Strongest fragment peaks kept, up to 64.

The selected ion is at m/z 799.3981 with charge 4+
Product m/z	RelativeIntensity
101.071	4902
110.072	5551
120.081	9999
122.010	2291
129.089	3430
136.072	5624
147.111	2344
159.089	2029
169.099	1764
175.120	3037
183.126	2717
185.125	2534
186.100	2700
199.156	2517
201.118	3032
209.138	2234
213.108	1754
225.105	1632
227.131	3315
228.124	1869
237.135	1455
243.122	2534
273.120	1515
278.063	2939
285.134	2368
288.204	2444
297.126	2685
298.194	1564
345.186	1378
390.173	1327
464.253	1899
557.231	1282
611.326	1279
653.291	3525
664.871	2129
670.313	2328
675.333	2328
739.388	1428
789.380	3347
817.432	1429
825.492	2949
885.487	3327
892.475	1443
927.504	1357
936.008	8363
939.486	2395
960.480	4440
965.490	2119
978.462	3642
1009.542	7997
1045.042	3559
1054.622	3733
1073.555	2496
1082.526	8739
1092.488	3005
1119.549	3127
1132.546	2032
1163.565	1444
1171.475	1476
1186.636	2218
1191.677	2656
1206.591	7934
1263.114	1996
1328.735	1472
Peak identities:
120.081 immonium F
936.008 y17++
1009.542 y18++
1206.591 y22++
110.072 immonium H
101.071 a1
1054.622 y10
653.291 b6-NH3
885.487 y16++
1119.549 y20++
175.120 y1
1191.677 y11
670.313 b6
664.871 y12++
1263.114 y23++
1328.735 y12
927.504 y17-NH3++
557.231 b5
Rank 1: QGQENILSSC(+45.99)AFTEQALHHGTAPEVLLVR [90%]
Mass error: -0.5 ppm
Intensity explained: 39%
Organism: Gallus gallus
Observed mass: 3193.563 Da
Stretches of unproven order: Q1-N5, C10-A11, E14-L17, G20-V28

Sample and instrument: The sample derives from Gallus gallus. The sample: strain: specific-pathogen-free White Leghorn; material: spleen; time: 4 days post-infection. Proteins were subjected to digestion with trypsin. The spectra were recorded on Q Exactive.